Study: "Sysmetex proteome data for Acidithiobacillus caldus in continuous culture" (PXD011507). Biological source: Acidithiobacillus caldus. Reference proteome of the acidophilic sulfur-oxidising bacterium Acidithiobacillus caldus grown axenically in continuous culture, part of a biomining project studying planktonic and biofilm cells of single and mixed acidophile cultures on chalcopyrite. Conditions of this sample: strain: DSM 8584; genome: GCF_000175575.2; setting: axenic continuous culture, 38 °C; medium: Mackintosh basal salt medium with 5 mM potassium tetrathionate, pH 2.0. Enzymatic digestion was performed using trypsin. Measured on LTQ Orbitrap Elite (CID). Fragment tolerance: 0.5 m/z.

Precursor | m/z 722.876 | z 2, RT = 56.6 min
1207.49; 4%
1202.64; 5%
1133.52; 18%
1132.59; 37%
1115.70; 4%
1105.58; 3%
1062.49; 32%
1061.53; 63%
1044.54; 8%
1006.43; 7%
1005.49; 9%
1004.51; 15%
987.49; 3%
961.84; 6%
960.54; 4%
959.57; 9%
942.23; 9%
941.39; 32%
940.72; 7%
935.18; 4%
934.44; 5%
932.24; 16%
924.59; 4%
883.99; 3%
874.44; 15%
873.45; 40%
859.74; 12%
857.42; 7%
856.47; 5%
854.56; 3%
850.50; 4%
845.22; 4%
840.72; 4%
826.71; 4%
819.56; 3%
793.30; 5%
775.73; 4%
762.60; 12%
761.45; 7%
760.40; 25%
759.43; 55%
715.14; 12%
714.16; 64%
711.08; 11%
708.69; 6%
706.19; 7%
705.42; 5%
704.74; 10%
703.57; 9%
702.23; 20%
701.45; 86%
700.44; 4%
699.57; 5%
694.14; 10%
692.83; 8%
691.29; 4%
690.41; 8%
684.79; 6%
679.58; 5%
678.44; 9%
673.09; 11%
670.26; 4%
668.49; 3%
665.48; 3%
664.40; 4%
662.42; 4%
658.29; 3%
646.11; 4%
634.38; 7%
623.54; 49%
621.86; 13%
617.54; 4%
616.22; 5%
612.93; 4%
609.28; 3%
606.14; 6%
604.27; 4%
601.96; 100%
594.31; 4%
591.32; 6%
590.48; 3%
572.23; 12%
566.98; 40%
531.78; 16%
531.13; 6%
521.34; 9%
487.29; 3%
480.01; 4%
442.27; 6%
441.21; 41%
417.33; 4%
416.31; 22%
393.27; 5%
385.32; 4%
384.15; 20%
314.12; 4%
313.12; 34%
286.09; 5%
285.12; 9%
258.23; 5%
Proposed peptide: [+43.0058]-GVIAGMNPMDLKR (90%)
Modifications: carbamylation on the N-terminus
Monoisotopic mass: 1443.7326 Da
Share of listed intensity explained: 50%
Bonds covered: 9 of 12
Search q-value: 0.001
Source protein: Chaperonin GroEL (groEL, A0A1E7YW66)
Location: 106-118
Organism: Acidithiobacillus caldus
Observed mass: 1443.737 Da
Order not fixed by the main ion series: M9-D10, L11-R13
Peak assignments: 416.31 = y3, 662.42 = y5, 759.43 = y6, 873.45 = y7, 1004.51 = y8, 1061.53 = y9, 1132.59 = y10, 566.98 = y10++, 623.54 = y11++, 673.09 = y12++, 313.12 = b3, 384.15 = b4, 441.21 = b5, 572.23 = b6, 856.47 = y7-NH3, 987.49 = y8-NH3, 1044.54 = y9-NH3, 285.12 = a3 or y2-H2O, 714.16 = precursor-H2O++, 385.32 = b4 13C, 417.33 = y3 13C, 442.27 = b5 13C, 760.40 = y6 13C, 874.44 = y7 13C, 1005.49 = y8 13C, 1062.49 = y9 13C, 1133.52 = y10 13C